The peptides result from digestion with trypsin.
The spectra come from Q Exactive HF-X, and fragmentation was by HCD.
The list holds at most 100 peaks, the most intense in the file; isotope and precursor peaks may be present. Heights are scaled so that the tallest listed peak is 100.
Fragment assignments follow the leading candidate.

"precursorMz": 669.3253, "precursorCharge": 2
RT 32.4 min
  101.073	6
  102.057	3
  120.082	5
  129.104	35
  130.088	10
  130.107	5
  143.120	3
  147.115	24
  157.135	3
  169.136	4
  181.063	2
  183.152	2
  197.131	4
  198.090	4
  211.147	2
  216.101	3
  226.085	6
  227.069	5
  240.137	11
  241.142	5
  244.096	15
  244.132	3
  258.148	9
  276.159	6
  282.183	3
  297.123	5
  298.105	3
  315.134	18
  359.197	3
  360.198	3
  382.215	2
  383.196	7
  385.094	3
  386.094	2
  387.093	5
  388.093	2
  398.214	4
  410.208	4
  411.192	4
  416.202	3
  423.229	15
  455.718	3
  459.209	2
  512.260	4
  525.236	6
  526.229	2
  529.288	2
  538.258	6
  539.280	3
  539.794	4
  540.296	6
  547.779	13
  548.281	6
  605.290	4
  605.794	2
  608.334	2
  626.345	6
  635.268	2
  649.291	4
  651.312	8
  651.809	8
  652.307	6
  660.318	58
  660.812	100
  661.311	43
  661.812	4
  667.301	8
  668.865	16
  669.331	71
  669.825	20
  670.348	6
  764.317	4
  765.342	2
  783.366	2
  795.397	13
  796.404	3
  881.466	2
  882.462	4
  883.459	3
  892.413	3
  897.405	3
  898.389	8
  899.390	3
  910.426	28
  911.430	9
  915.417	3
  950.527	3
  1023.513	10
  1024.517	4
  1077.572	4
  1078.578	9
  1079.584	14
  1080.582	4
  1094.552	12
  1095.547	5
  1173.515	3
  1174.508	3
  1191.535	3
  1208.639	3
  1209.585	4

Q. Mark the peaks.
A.
m/z 101.073: a1
m/z 102.057: imm(E)
m/z 120.082: imm(F)
m/z 129.104: y1-H2O
m/z 130.088: y1-NH3
m/z 130.107: y1-H2O iso1
m/z 147.115: y1
m/z 216.101: a2
m/z 226.085: b2-H2O
m/z 227.069: b2-NH3
m/z 244.096: b2
m/z 244.132: internal DK
m/z 258.148: y2-H2O
m/z 276.159: y2
m/z 297.123: b3-H2O
m/z 298.105: b3-NH3
m/z 315.134: b3
m/z 410.208: b4-H2O
m/z 411.192: b4-NH3
m/z 423.229: y3
m/z 455.718: y7++
m/z 512.260: y8++
m/z 525.236: b5-H2O
m/z 538.258: y4
m/z 547.779: y9++
m/z 548.281: y9++ iso1
m/z 605.290: y10++
m/z 605.794: y10++ iso1
m/z 649.291: y5-H2O
m/z 660.318: precursor-H2O++
m/z 660.812: precursor-NH3++
m/z 661.311: precursor-NH3++ iso1
m/z 661.812: precursor-NH3++ iso2
m/z 667.301: y5
m/z 783.366: b7-NH3
m/z 795.397: y6
m/z 796.404: y6 iso1
m/z 892.413: y7-H2O
m/z 897.405: b8-H2O
m/z 898.389: b8-NH3
m/z 899.390: b8-NH3 iso1
m/z 910.426: y7
m/z 911.430: y7 iso1
m/z 915.417: b8
m/z 1023.513: y8
m/z 1024.517: y8 iso1
m/z 1094.552: y9
m/z 1095.547: y9 iso1
m/z 1173.515: b10-H2O
m/z 1174.508: b10-H2O iso1
m/z 1191.535: b10
m/z 1209.585: y10

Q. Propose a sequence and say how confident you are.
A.
1. QDAIDKEDFEK - high, 99%

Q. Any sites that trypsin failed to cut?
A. 1 skipped, after K6.

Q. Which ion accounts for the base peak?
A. For m/z 660.812, the assignment is precursor-NH3++: the whole peptide after loss of ammonia.